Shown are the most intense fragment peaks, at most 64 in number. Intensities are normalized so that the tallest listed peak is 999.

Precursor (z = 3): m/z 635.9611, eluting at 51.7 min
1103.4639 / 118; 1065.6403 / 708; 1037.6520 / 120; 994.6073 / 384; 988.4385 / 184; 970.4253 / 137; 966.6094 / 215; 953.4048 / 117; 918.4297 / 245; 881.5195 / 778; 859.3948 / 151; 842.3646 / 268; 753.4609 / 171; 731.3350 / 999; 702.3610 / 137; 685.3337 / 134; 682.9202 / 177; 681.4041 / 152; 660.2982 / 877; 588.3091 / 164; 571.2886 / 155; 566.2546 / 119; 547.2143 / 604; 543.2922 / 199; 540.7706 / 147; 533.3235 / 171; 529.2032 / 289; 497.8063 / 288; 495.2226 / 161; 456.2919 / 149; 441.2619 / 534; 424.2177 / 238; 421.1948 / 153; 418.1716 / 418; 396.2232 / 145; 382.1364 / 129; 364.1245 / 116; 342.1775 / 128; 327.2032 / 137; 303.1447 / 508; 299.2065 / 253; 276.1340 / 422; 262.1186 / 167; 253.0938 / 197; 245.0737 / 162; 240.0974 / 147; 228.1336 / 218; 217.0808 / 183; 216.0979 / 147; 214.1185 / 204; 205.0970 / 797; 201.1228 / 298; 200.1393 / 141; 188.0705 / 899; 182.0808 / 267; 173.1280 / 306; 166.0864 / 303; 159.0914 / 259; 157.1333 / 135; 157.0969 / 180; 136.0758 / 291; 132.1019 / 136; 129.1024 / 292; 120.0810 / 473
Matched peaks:
mz,ion
166.09,y1
303.14,y2
418.17,y3
547.21,y4
660.30,y5
731.34,y6
859.39,y7
988.44,y8
1103.46,y9
157.10,b2
214.12,b3
327.20,b4
588.31,b6
702.36,b7
918.43,b9
529.20,y4-H2O
842.36,y7-NH3
421.19,y7-H2O^2+
970.43,y8-H2O
424.22,b5-NH3
571.29,b6-NH3
685.33,b7-NH3
129.10,a2
299.21,a4
200.14,internal LN-CO
216.10,internal NT
217.08,internal TD
228.13,internal LN
253.09,internal DH
262.12,internal NF
342.18,internal GGLN
364.12,internal EDH-H2O
382.14,internal EDH
495.22,internal LEDH
120.08,imm. F
Top candidate: VGGLNFNTDEQALEDHF
Match confidence: 0.99
Modified residues: none | Formula: C83H120N22O30 | Protein match: RNA-binding protein 3 (RBM3, P98179) | Position in protein: 10-26 | Observed mass: 1904.861 Da

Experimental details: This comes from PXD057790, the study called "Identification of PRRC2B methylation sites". Biological source: Homo sapiens. Sample conditions: strain: HEK 293T; extract: chymotrypsin digest. Peptides were produced with chymotrypsin as the protease. Instrument: Q Exactive (fragmentation by HCD).